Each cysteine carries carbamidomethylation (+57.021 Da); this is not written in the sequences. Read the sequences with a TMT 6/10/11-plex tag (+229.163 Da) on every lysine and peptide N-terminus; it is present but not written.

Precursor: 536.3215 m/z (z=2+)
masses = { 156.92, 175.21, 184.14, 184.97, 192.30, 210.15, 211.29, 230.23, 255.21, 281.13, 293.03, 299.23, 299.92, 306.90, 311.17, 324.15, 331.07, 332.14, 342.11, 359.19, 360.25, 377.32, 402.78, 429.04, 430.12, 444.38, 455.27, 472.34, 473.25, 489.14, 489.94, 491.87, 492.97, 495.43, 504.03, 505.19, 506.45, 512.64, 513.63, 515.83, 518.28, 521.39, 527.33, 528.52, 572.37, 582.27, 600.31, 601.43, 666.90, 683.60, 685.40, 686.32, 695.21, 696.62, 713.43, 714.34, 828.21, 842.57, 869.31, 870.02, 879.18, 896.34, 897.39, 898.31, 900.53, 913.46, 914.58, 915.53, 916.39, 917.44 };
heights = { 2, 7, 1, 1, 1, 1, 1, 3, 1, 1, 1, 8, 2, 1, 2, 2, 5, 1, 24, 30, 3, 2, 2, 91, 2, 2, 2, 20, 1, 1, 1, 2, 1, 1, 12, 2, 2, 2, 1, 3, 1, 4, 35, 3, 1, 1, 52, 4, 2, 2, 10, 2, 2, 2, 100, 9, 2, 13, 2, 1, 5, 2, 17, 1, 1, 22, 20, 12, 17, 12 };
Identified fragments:
* 175.21 = y1
* 713.43 = y6
* 897.39 = b6
* 342.11 = y3-NH3
* 331.07 = a1
* 444.38 = a2
* 685.40 = a4
* 359.19 = y3 or b1
* 472.34 = b2 or y4
* 600.31 = y5 or b3
* 527.33 = prec-H2O^2+
* 714.34 = y6 M+1
* 898.31 = b6 M+1
First choice: EIQIPSR 85%
PTMs: only the fixed ones; Elemental formula: C44[13C]4H83N12[15N]O14; Precursor error: -0.2 ppm; Explained intensity: 51%; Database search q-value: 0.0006; Protein: Intermembrane lipid transfer protein VPS13C (Vps13c, Q8BX70); Order not shown by the fragments: I2-S6

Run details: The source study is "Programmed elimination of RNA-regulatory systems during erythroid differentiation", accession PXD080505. The study's record names Homo sapiens and Mus musculus. Recorded for this sample: material: sorted blood reticulocytes; method: TMT multiplexed, SPS-MS3 with FAIMS; fraction: BPRP fraction 01. Digestion protease: trypsin. How were the ions fragmented? By CID. The fragment scans are low resolution (about ±0.5 m/z).